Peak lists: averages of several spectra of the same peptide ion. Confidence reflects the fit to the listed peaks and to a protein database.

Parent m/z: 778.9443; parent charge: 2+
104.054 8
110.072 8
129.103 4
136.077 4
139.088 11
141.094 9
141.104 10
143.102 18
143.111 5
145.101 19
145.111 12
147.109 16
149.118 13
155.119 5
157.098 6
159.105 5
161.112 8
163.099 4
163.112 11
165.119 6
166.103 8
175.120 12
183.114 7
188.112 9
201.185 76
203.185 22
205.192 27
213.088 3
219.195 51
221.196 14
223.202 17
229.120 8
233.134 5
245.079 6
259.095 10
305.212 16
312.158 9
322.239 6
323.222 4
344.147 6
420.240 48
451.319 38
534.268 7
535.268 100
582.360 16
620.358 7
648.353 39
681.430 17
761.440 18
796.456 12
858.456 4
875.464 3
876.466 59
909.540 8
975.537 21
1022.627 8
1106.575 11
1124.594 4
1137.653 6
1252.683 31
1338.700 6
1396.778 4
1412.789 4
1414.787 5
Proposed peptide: (itraq8)-DDIIDVMK(itraq8), 99%
PTMs: an iTRAQ 8-plex tag on the N-terminus and an iTRAQ 8-plex tag on K8 | Chemical formula: C54[13C]14H117N15[15N]2O21S | Monoisotopic mass: 1555.8741 Da | Share of listed intensity explained: 46% | Organism: Escherichia coli | Order not shown by the fragments: none
Identified fragments: 104.054 (immonium M), 229.120 (internal-DI), 305.212 (cleaved tag), 420.240 (b1), 451.319 (y1), 535.268 (b2), 582.360 (y2), 620.358 (a3), 648.353 (b3), 681.430 (y3), 761.440 (b4), 796.456 (y4), 858.456 (b5-H2O), 876.466 (b5), 909.540 (y5), 975.537 (b6), 1022.627 (y6), 1106.575 (b7), 1137.653 (y7)

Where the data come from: This sample is of Escherichia coli origin. The method of fragmentation was HCD.